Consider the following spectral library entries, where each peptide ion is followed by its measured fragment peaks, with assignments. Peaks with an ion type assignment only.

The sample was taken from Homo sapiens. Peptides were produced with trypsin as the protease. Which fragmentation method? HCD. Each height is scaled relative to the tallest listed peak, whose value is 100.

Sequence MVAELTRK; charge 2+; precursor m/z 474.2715
m/z=102.055 | i=7 | label=E immonium
m/z=104.053 | i=27 | label=M immonium
m/z=112.087 | i=4 | label=R-17 immonium
m/z=129.102 | i=46 | label=y1-18
m/z=130.087 | i=7 | label=y1-17
m/z=143.117 | i=5 | label=internal VA-28
m/z=147.113 | i=13 | label=y1
m/z=171.112 | i=5 | label=internal VA
m/z=173.092 | i=6 | label=internal AE-28
m/z=201.086 | i=4 | label=internal AE
m/z=203.121 | i=100 | label=a2
m/z=231.116 | i=24 | label=b2
m/z=302.153 | i=4 | label=b3
m/z=359.214 | i=9 | label=y6^2
m/z=404.259 | i=6 | label=y3
m/z=517.344 | i=15 | label=y4
m/z=646.387 | i=16 | label=y5
m/z=700.393 | i=6 | label=y6-17
m/z=717.425 | i=88 | label=y6
m/z=816.497 | i=12 | label=y7
Certainty: secure

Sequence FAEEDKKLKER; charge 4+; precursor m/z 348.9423
m/z=102.055 | i=11 | label=E immonium
m/z=112.087 | i=2 | label=R-17 immonium
m/z=120.081 | i=100 | label=F immonium
m/z=175.119 | i=14 | label=y1
m/z=191.118 | i=2 | label=a2
m/z=273.175 | i=2 | label=y4^2
m/z=304.161 | i=4 | label=y2
m/z=401.267 | i=13 | label=y6^2
m/z=432.255 | i=13 | label=y3
m/z=514.296 | i=9 | label=y8-18^2
m/z=523.303 | i=8 | label=y8^2
m/z=545.341 | i=10 | label=y4
m/z=579.314 | i=4 | label=y9-17^2
m/z=587.825 | i=7 | label=y9^2
m/z=673.438 | i=4 | label=y5
Certainty: secure

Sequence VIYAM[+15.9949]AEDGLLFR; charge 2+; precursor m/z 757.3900
m/z=120.081 | i=33 | label=F immonium
m/z=136.076 | i=59 | label=Y immonium
m/z=143.118 | i=11 | label=internal GL-28
m/z=171.113 | i=12 | label=internal GL
m/z=175.119 | i=51 | label=y1
m/z=185.165 | i=87 | label=a2
m/z=207.113 | i=13 | label=internal YA-28
m/z=213.159 | i=63 | label=b2
m/z=219.080 | i=12 | label=internal AM[+15.9949]
m/z=235.107 | i=22 | label=internal YA
m/z=322.188 | i=25 | label=y2
m/z=376.223 | i=23 | label=b3
m/z=382.144 | i=23 | label=internal YAM[+15.9949]
m/z=435.271 | i=11 | label=y3
m/z=502.262 | i=11 | label=y9-64^2
m/z=534.265 | i=10 | label=y9^2
m/z=605.376 | i=67 | label=y5
m/z=619.315 | i=12 | label=y11-64^2
m/z=651.311 | i=13 | label=y11^2
m/z=720.408 | i=38 | label=y6
m/z=849.453 | i=41 | label=y7
m/z=920.480 | i=100 | label=y8
m/z=1067.526 | i=39 | label=y9
m/z=1074.553 | i=34 | label=y10-64
m/z=1138.548 | i=38 | label=y10
m/z=1237.616 | i=29 | label=y11-64
m/z=1301.621 | i=33 | label=y11
Certainty: secure